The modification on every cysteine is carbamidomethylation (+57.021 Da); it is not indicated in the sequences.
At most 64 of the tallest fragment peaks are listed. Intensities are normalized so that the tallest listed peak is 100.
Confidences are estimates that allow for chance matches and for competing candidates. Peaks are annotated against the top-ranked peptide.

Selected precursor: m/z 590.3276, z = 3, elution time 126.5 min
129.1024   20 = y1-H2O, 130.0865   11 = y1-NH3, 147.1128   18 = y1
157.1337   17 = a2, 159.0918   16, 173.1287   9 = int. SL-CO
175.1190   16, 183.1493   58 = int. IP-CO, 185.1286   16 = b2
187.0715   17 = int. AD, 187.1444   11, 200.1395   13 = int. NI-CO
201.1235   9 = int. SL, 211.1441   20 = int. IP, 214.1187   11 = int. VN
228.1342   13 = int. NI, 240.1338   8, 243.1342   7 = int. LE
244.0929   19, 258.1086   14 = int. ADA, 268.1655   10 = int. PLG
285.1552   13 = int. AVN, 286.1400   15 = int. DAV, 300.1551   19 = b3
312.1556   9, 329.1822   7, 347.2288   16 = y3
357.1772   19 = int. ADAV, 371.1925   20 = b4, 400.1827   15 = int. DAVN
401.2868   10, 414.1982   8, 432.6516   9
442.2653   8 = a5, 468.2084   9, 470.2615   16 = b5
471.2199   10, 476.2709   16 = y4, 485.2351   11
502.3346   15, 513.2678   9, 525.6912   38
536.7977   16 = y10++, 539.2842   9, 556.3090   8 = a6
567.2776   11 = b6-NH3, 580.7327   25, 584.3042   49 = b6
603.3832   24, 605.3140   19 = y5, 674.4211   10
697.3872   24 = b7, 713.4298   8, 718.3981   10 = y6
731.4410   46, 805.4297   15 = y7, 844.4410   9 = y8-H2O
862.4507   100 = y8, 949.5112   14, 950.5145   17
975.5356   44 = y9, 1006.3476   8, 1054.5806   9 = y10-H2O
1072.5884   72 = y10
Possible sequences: {"IADAVNIPLGSLEESLK": "99%"}
Modifications: none
Molecular formula: C78H133N19O27
Theoretical neutral mass: 1767.9618 Da
Error: -0.5 ppm
Share of listed intensity explained: 69%
Backbone bonds with an ion: 14 of 16
Residues whose order the peaks leave open: I1-A2, S15-L16

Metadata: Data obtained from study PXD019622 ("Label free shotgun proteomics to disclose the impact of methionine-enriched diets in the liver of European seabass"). Organism of origin: Dicentrarchus labrax. The sample: material: liver; time: 85 days of feeding. Digestion protease: trypsin. Spectra were acquired on Q Exactive.